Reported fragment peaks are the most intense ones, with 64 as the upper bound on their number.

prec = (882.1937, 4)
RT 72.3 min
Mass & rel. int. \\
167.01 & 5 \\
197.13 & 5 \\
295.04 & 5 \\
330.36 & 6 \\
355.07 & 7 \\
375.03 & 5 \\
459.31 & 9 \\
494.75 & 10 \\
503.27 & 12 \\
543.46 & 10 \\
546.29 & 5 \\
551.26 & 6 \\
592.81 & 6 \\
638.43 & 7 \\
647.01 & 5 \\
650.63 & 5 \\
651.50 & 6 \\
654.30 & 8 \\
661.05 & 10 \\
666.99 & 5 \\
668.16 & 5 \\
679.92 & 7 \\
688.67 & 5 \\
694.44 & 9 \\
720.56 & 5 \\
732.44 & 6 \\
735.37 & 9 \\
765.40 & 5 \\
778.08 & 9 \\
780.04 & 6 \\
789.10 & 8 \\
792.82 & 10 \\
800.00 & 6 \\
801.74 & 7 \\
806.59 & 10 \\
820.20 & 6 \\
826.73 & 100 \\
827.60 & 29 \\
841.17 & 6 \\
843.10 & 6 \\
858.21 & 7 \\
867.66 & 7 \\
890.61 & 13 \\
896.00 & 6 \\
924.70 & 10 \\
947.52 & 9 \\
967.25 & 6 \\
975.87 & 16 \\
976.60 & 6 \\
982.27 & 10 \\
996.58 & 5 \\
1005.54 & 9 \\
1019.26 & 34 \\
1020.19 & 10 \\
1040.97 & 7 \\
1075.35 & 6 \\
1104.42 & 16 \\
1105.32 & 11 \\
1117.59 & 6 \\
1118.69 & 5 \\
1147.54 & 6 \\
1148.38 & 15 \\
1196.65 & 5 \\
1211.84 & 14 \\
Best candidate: RAM[+15.9949]GLNC[+57.0215]DAVQSGISGLQPFSC[+57.0215]PLPSPRPLGAR 0.90
Formula: C149H245N47O46S3; Share of listed intensity explained: 41%; Backbone bonds with an ion: 11 of 32; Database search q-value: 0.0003; Source protein: Uncharacterized protein (TK0001_3328, A0A2N9ARY1); Location: 54-86; Order not fixed by the main ion series: R1-M3, G4-N6, C7-A9, S12-I14, G16-L17, F20-S21, C22-R33
Peaks accounted for: 661.05 = y(12) 2+, 778.08 = y(14) 2+, 826.73 = y(15) 2+, 890.61 = y(16) 2+, 975.87 = y(18) 2+, 1019.26 = y(19) 2+, 1147.54 = y(22) 2+, 1211.84 = y(23) 2+, 375.03 = b(3), 330.36 = b(6) 2+, 503.27 = b(9) 2+, 789.10 = b(15) 2+, 1005.54 = b(9) or b(28) 3+, 1104.42 = b(10) or y(21) 2+

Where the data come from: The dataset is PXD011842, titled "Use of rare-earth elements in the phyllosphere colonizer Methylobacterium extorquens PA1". The sample is from Methylorubrum extorquens PA1. Enzyme: trypsin. The instrument in this experiment was Orbitrap Fusion; ions were fragmented by HCD. Fragment m/z values are accurate only to about 0.5.